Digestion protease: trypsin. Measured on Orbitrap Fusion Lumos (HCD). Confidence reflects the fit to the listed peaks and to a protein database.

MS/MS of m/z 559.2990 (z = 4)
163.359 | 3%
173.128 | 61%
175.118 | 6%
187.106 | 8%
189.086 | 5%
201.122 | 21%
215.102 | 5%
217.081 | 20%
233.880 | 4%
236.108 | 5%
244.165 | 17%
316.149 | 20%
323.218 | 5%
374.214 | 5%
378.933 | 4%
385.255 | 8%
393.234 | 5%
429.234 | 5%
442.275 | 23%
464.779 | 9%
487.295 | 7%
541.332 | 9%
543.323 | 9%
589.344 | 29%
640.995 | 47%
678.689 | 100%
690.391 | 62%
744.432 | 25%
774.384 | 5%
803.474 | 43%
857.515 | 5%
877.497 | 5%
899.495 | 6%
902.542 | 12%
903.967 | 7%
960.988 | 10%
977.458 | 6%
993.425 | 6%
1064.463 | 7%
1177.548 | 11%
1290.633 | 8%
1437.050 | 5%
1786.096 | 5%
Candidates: {"SLINEYRATEEAIKELQAR": "very strong"}
Modified residues: none | Molecular formula: C96H160N28O33 | Theoretical neutral mass: 2233.1703 Da | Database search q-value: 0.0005 | Measured neutral mass: 2233.167 Da | Order taken from the database: S1-L2, E5-E11, K14-E15, Q17-A18
Marked peaks:
  173.128 a2
  175.118 y1
  201.122 b2
  374.214 y3
  464.779 y8^2
  487.295 y4
  640.995 y16^3
  678.689 y17^3
  744.432 y6
  857.515 y7
  903.967 y15^2
  960.988 y16^2